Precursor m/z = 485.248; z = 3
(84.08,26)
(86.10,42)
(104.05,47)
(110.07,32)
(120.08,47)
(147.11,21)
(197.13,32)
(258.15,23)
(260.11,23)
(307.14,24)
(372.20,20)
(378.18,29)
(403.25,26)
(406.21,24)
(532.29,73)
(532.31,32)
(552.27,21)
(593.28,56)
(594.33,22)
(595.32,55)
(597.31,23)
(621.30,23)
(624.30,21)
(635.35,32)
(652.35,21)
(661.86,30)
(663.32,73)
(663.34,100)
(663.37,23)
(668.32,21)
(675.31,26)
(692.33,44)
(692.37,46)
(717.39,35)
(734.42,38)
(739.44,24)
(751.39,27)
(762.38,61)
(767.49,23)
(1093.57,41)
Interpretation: RVFEMVVNTAC(+57.02)K (almost certain)
Mods: carbamidomethylation on C11 | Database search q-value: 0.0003 | Protein's organism: Homo sapiens | Precursor neutral mass: 1452.722 Da | Stretches of unproven order: R1-F3, N8-T9, C11-K12
Ion assignments:
(84.08,26) [immonium K-NH3]
(86.10,42) [?]
(104.05,47) [immonium M]
(110.07,32) [?]
(120.08,47) [b2-NH3^2]
(147.11,21) [?]
(197.13,32) [?]
(258.15,23) [?]
(260.11,23) [?]
(307.14,24) [y2]
(372.20,20) [?]
(378.18,29) [y3]
(403.25,26) [b3]
(406.21,24) [?]
(532.29,73) [b4]
(532.31,32) [?]
(552.27,21) [?]
(593.28,56) [y5]
(594.33,22) [?]
(595.32,55) [?]
(597.31,23) [?]
(621.30,23) [?]
(624.30,21) [?]
(635.35,32) [?]
(652.35,21) [?]
(661.86,30) [?]
(663.32,73) [?]
(663.34,100) [b5]
(663.37,23) [?]
(668.32,21) [?]
(675.31,26) [y6-NH3]
(692.33,44) [y6]
(692.37,46) [?]
(717.39,35) [?]
(734.42,38) [?]
(739.44,24) [?]
(751.39,27) [?]
(762.38,61) [b6]
(767.49,23) [?]
(1093.57,41) [?]

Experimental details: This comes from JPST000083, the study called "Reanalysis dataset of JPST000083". In terms of species, the sample is from Homo sapiens. Sample conditions: strain: 414C2 induced pluripotent stem cell line; material: cells. Proteins were proteolysed with trypsin. The mass spectrometer used for acquisition was TripleTOF 5600.